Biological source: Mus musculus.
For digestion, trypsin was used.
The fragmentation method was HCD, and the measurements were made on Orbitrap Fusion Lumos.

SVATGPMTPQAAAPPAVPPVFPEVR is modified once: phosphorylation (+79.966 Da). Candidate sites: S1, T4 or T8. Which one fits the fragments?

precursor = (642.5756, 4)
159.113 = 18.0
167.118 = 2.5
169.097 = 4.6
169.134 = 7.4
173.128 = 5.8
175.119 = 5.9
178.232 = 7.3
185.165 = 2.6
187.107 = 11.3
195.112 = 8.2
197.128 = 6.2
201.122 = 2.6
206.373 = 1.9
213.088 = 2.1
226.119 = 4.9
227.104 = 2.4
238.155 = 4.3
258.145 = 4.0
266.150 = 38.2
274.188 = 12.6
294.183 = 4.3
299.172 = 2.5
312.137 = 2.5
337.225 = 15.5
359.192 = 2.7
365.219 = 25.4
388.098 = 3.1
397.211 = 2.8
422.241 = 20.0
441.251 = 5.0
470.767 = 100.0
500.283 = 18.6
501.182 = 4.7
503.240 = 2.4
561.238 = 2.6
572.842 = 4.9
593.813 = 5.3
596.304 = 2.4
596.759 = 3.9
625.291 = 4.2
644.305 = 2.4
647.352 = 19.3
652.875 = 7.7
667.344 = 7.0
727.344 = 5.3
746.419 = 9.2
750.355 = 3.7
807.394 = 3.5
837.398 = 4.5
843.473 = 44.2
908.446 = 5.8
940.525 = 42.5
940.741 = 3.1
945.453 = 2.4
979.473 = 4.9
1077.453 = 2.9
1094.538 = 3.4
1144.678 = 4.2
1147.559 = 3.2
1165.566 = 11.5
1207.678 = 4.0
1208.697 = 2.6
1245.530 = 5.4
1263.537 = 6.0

T8 is the site: SVATGPMT[Phospho]PQAAAPPAVPPVFPEVR. Judged by b4+ at 359.192 and b7+ at 644.305, the fit is to T8 and not to T4. The fragment evidence, b2+ at 187.107, b3+ at 258.145 and b4+ at 359.192, agrees with T8 but not with S1.

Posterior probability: 0.98
Matched peaks: y8++ at 470.77; y7+ at 843.47; y8+ at 940.53; internal APP at 266.15; internal PPAV at 365.22; y7++ at 422.24; y5+ at 647.35; y4+ at 500.28; a2+ at 159.11; y2+ at 274.19; b13-H3PO4+ at 1165.57; b2+ at 187.11; y6+ at 746.42; internal PP at 195.11; y12++ at 652.88; internal VP-CO at 169.13; internal PPVFPE at 667.34; internal VP at 197.13; b13+ at 1263.54; y1+ at 175.12; b13-H2O+ at 1245.53; b8-H3PO4+ at 727.34; internal PPVF at 441.25; internal PQ at 226.12; b2-H2O+ at 169.10; internal VPP at 294.18; b3+ at 258.15; y11+ at 1207.68; b12-H3PO4+ at 1094.54; b4+ at 359.19; internal PP-CO at 167.12; b7+ at 644.31; internal PE at 227.10